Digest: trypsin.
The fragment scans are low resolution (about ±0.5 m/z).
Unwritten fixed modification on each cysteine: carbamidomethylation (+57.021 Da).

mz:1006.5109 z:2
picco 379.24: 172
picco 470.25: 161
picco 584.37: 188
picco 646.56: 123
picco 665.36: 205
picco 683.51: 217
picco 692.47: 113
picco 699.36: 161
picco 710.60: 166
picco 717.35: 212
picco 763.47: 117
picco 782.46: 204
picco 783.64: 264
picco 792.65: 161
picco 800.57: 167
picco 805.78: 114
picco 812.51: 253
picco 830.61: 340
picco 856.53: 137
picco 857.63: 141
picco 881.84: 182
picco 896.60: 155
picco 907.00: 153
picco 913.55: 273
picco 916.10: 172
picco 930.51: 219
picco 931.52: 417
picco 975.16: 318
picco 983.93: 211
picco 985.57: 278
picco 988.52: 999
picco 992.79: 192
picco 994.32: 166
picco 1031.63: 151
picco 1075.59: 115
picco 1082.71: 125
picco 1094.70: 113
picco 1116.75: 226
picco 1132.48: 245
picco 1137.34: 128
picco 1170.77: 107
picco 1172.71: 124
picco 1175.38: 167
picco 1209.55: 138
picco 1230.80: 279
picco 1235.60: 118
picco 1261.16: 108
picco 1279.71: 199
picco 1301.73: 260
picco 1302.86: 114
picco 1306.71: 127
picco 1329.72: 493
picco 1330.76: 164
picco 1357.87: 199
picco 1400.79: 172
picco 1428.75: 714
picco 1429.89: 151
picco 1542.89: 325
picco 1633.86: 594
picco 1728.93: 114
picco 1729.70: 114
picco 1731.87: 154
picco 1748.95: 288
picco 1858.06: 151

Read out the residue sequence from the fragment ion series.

The precursor has m/z 1006.5109 and charge 2+, which gives a neutral mass of 2011.007 Da.

y series, read from the C-terminus, beginning at water plus a proton (19.018):
y(n) 470.25: +451.23 = a gap, not read here
y(n) 584.37: +114.12 = N
y(n) 683.51: +99.14 = V
y(n) 782.46: +98.95 = V
y(n) 896.60: +114.14 = N
y(n) 1082.71: +186.11 = W
y(n) 1357.87: +275.16 = perhaps C(+57.02) + D, or F + K/Q, or K/Q + M(+15.99) (order unknown)
y(n) 1633.86: +275.99 = perhaps E + F, or E + M(+15.99), or L/I + Y (order unknown)
y(n) 1748.95: +115.09 = D
What remains between the final y ion and the whole peptide (MH+)? 263.06 = a gap, not read here

The b ladder begins at 1.007 (a proton) and is read from the N-terminus:
b(n) 379.24: +378.23 = a gap, not read here
b(n) 783.64: +404.40 = a gap, not read here
b(n) 930.51: +146.87 = F
b(n) 1116.75: +186.24 = W
b(n) 1230.80: +114.05 = N
b(n) 1329.72: +98.92 = V
b(n) 1428.75: +99.03 = V
b(n) 1542.89: +114.14 = N
b(n) 1728.93: +186.04 = W
b(n) 1858.06: +129.13 = E
Remaining mass between the last b ion and MH+ - H2O: 135.94 = a gap, not read here

Given the precursor mass, the b ion at 783.64 and the y ion at 1357.87 break bonds that are 128.49 apart: perhaps K/Q, or A + G (order unknown)

Partial sequence: [263.06]D[275.99][128.49]FWNVVNWE[135.94].

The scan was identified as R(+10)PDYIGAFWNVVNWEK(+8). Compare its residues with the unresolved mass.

263.06: R(+10)P, 263.162 by calculation
275.99: YI, 276.147 by calculation
128.49: GA, 128.059 by calculation
135.94: K(+8), 136.109 by calculation
Total: 2011.007 Da calculated, 2011.007 Da from the precursor.

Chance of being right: 0.99
Peak assignments:
| m/z | ion |
|---|---|
| 379.24 | b3+ |
| 470.25 | y3+ |
| 584.37 | y4+ |
| 665.36 | y5-H2O+ or b11++ |
| 683.51 | y5+ |
| 782.46 | y6+ |
| 783.64 | b7+ |
| 896.60 | y7+ |
| 913.55 | b8-NH3+ |
| 930.51 | b8+ |
| 1082.71 | y8+ |
| 1116.75 | b9+ |
| 1230.80 | b10+ |
| 1329.72 | b11+ |
| 1330.76 | b11+ M+1 |
| 1357.87 | y11+ |
| 1428.75 | b12+ |
| 1429.89 | b12+ M+1 |
| 1542.89 | b13+ |
| 1633.86 | y13+ |
| 1728.93 | b14+ |
| 1731.87 | y14-NH3+ |
| 1748.95 | y14+ |
| 1858.06 | b15+ |